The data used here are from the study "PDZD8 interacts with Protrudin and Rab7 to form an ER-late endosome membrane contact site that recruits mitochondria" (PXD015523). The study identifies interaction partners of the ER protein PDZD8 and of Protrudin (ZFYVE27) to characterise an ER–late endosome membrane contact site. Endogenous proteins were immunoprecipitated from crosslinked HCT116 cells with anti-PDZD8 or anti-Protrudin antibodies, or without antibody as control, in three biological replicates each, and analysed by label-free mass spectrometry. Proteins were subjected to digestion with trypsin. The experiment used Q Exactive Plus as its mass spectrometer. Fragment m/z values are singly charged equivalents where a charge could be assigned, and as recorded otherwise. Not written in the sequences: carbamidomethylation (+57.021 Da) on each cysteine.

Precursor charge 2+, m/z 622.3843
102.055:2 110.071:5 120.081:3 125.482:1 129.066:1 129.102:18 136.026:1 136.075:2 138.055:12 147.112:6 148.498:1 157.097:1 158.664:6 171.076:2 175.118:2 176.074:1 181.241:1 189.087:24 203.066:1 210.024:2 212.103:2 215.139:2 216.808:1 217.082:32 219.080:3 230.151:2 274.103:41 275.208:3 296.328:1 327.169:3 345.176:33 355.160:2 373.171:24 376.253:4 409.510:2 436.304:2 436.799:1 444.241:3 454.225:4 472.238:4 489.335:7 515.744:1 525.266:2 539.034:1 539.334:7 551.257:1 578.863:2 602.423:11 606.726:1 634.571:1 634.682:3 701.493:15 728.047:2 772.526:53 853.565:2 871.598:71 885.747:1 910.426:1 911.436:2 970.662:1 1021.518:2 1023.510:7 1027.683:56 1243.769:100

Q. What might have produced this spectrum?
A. {"SEGVVAVLLTKK": "99%"}

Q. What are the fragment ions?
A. Imm-E (102.06), y1-H2O+ (129.10), y1+ (147.11), int. GV (157.10), a2+ (189.09), int. LT (215.14), b2+ (217.08), int. TK (230.15), b3+ (274.10), y2+ (275.21), a4+ (345.18), b4-H2O+ (355.16), b4+ (373.17), y3+ (376.25), y8++ (436.30), a5+ (444.24), b5-H2O+ (454.23), b5+ (472.24), y4+ (489.34), b6-H2O+ (525.27), y11++ (578.86), y5+ (602.42), y6+ (701.49), y7+ (772.53), y8+ (871.60), y9+ (970.66), y10+ (1027.68)